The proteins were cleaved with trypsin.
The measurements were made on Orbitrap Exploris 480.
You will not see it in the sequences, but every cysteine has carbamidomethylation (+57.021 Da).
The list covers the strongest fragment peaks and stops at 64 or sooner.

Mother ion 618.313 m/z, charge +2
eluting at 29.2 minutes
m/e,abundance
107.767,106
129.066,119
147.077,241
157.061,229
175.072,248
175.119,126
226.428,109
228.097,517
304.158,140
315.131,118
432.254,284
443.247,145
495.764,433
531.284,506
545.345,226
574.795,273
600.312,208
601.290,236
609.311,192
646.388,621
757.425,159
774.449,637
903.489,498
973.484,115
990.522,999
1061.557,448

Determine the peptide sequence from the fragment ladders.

Since the precursor at m/z 618.313 has charge 2+, its neutral mass is 1234.611 Da.

The y series goes from the C-terminus, and its starting value is water plus a proton (19.018):
y1 175.119: +156.101 = R
y2 304.158: +129.039 = E
y3 432.254: +128.096 = K
y4 545.345: +113.091 = L/I
y5 646.388: +101.043 = T
y6 774.449: +128.061 = Q
y7 903.489: +129.040 = E
y8 990.522: +87.033 = S
y9 1061.557: +71.035 = A
MH+ - last y ion: 174.06 = perhaps S + S

From these steps alone: [174.06]ASEQTLKER. Leu and Ile weigh the same, so both are written L.

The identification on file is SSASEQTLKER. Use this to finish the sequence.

SS accounts for the 174.06 gap (calc. 174.064).
Calculated mass 1234.615 Da; observed 1234.611 Da.

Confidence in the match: 99%
Assignments:
m/z 147.077: a2
m/z 157.061: b2-H2O
m/z 175.072: b2
m/z 175.119: y1
m/z 228.097: b3-H2O
m/z 304.158: y2
m/z 315.131: b4-H2O
m/z 432.254: y3
m/z 443.247: y7-H2O²⁺
m/z 495.764: y8²⁺
m/z 531.284: y9²⁺
m/z 545.345: y4
m/z 574.795: y10²⁺
m/z 609.311: parent-H2O²⁺
m/z 646.388: y5
m/z 757.425: y6-NH3
m/z 774.449: y6
m/z 903.489: y7
m/z 973.484: y8-NH3
m/z 990.522: y8
m/z 1061.557: y9